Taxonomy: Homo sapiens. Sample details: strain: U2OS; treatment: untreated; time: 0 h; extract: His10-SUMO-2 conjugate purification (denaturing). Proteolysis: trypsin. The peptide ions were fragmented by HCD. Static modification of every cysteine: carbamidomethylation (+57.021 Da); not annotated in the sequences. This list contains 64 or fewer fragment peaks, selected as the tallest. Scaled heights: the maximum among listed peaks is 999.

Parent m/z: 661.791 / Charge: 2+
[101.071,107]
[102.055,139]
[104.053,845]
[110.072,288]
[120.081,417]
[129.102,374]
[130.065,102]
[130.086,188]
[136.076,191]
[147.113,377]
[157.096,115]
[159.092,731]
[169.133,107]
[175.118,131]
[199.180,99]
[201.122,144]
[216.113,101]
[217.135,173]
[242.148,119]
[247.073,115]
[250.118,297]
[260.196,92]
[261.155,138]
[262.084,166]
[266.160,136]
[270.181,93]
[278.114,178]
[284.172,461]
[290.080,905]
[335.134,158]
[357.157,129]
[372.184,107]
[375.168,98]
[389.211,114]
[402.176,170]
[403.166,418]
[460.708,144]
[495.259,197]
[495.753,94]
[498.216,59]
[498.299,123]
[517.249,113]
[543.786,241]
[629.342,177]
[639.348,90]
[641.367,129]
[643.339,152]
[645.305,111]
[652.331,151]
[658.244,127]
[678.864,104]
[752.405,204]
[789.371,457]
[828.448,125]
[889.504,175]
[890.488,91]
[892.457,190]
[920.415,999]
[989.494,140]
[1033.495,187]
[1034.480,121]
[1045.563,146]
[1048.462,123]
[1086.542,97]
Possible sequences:
1) [Carbamyl]-DMIMCMTIHK - 99%
Modifications: carbamylation on the N-terminus
Molecular formula: C53H91N15O16S4
Calculated mass: 1321.5651 Da
Order not fixed by the main ion series: D1-M2, T7-I8
Fragment ions:
104.05	immonium M
110.07	immonium H
129.10	y1-H2O+
130.09	y1-NH3+
147.11	y1+
262.08	a2+
266.16	y2-H2O+
284.17	y2+
290.08	b2+
375.17	a3+
403.17	b3+
460.71	y7++
498.30	y4+
517.25	y8++
629.34	y5+
789.37	y6+
920.42	y7+
1033.50	y8+